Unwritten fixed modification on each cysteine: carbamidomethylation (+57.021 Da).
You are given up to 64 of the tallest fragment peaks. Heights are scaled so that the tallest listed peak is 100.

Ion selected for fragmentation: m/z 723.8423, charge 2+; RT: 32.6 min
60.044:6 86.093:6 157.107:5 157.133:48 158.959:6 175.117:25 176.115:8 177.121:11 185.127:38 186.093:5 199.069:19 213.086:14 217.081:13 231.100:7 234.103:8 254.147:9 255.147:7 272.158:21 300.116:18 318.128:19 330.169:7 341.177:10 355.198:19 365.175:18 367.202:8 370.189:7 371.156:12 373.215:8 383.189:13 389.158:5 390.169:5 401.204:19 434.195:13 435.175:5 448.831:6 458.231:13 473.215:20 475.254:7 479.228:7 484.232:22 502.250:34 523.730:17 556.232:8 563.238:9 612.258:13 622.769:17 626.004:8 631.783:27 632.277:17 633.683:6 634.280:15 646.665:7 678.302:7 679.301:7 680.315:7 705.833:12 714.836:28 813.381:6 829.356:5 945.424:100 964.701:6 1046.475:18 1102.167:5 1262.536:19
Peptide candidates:
  ALSETPDVAESGDR (0.99)
Mods: none; Calculated monoisotopic mass: 1445.6634 Da; Mass error: +4.6 ppm; Matched intensity: 65%; Cleavages seen: 8 of 13; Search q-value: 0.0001; From protein: Translation initiation factor 2 subunit beta (eif2B1, I3R5G5); Protein's organism: Haloferax mediterranei; Observed mass: 1445.670 Da; Order taken from the database: A1-L2, P6-V8, S11-D13
Fragment annotation:
60.044 6 immonium S
86.093 6 immonium L/I
157.107 5 y1-H2O
157.133 48 a2
158.959 6 ?
175.117 25 y1
176.115 8 ?
177.121 11 ?
185.127 38 b2
186.093 5 ?
199.069 19 int. SE-H2O
213.086 14 int. PD
217.081 13 int. SE
231.100 7 ?
234.103 8 ?
254.147 9 b3-H2O
255.147 7 ?
272.158 21 b3
300.116 18 int. SET-H2O
318.128 19 int. SET
330.169 7 ?
341.177 10 ?
355.198 19 ?
365.175 18 ?
367.202 8 ?
370.189 7 ?
371.156 12 ?
373.215 8 ?
383.189 13 b4-H2O
389.158 5 ?
390.169 5 ?
401.204 19 b4
434.195 13 y4
435.175 5 ?
448.831 6 ?
458.231 13 ?
473.215 20 y9++
475.254 7 ?
479.228 7 ?
484.232 22 b5-H2O
502.250 34 b5
523.730 17 ?
556.232 8 ?
563.238 9 y5
612.258 13 ?
622.769 17 y12-H2O++
626.004 8 ?
631.783 27 y12++
632.277 17 ?
633.683 6 ?
634.280 15 y6
646.665 7 ?
678.302 7 ?
679.301 7 ?
680.315 7 ?
705.833 12 ?
714.836 28 parent-H2O++
813.381 6 ?
829.356 5 ?
945.424 100 y9
964.701 6 ?
1046.475 18 y10
1102.167 5 ?
1262.536 19 y12

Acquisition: Organism(s): Haloferax mediterranei ATCC 33500. Sample details: strain: R-4 (ATCC 33500); material: membrane fraction (detergent micelles); genotype: wild type; treatment: anaerobic with 50 mM nitrate (denitrifying); time: 6 days anaerobic incubation; medium: 20% salt water with 0.5% yeast extract; extract: Triton X-100 solubilised membrane proteins; method: reversed-phase peptide LC, positive ESI QTOF, Auto MS/MS. Protein cleavage by trypsin. The fragmentation method was CID.